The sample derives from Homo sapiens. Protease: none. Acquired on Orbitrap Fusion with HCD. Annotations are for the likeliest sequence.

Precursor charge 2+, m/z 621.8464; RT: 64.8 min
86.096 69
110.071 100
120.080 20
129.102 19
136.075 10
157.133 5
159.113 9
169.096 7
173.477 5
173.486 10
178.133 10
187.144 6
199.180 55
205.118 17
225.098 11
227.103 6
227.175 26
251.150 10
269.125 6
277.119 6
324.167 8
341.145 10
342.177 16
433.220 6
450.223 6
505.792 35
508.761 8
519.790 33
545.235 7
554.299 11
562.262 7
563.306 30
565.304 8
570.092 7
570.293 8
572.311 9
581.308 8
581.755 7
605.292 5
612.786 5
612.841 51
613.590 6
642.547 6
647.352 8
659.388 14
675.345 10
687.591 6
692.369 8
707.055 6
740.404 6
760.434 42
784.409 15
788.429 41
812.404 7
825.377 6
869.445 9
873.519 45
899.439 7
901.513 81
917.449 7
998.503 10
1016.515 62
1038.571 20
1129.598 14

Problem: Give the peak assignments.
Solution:
y2	205.12
y3	342.18
y6	740.40
y7	869.45
y8	1016.52
y8^2+	508.76
y9	1129.60
y9^2+	565.30
b2	227.18
b5	659.39
b6	788.43
b7	901.51
b8	1038.57
b8^2+	519.79
b9^2+	563.31
y3-H2O	324.17
y8-H2O	998.50
b9-H2O^2+	554.30
a2	199.18
a6	760.43
a7	873.52
prec-H2O^2+	612.84
int HS	225.10
int LH	251.15
int FE	277.12
int FER	433.22
int FERE	562.26
L/I immonium	86.10
H immonium	110.07
F immonium	120.08

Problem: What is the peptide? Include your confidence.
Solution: LLFERELHSV, 0.99

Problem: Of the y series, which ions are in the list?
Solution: y2, y3, y6, y7, y8 and y9.

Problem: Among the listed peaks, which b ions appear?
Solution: b2, b5, b6, b7, b8 and b9.